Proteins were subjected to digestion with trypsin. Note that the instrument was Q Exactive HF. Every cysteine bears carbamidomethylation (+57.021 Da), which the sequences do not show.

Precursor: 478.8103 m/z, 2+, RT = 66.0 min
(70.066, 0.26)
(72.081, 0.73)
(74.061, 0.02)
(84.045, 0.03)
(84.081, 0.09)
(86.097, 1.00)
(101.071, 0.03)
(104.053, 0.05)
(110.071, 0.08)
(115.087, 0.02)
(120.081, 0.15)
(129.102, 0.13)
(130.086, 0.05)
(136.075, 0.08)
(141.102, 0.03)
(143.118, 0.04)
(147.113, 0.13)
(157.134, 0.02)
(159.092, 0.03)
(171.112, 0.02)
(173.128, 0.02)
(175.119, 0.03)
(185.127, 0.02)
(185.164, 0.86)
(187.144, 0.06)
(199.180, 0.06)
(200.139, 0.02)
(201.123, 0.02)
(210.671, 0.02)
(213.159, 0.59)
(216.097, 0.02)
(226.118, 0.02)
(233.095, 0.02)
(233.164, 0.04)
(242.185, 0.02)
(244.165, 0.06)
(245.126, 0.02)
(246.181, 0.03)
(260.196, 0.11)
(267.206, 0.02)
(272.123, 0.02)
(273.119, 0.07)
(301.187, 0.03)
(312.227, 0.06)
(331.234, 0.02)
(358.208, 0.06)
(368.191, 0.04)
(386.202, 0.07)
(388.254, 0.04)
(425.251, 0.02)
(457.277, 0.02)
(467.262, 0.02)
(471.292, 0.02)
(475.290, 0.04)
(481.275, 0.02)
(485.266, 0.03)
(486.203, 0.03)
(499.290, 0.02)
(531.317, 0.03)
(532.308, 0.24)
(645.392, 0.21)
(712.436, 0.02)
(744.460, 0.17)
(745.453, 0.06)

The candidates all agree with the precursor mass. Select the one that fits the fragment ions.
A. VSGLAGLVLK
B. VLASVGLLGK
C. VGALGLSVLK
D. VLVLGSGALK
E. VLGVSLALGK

Pick D, VLVLGSGALK. b and y ions matched: 3 for A, 4 for B, 2 for C, 10 for D and 4 for E.

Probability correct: 99%
Ions assigned:
  72.081 immonium V
  84.081 immonium K-17
  86.097 immonium L/I
  129.102 y1-18
  130.086 y1-17
  143.118 int. LG-28
  147.113 y1
  157.134 int. AL-28
  171.112 int. LG
  185.127 int. AL
  185.164 a2
  213.159 b2
  216.097 int. SGA
  242.185 y2-18
  260.196 y2
  273.119 int. GSGA
  312.227 b3
  331.234 y3
  388.254 y4
  457.277 y5-18
  475.290 y5
  532.308 y6
  645.392 y7
  744.460 y8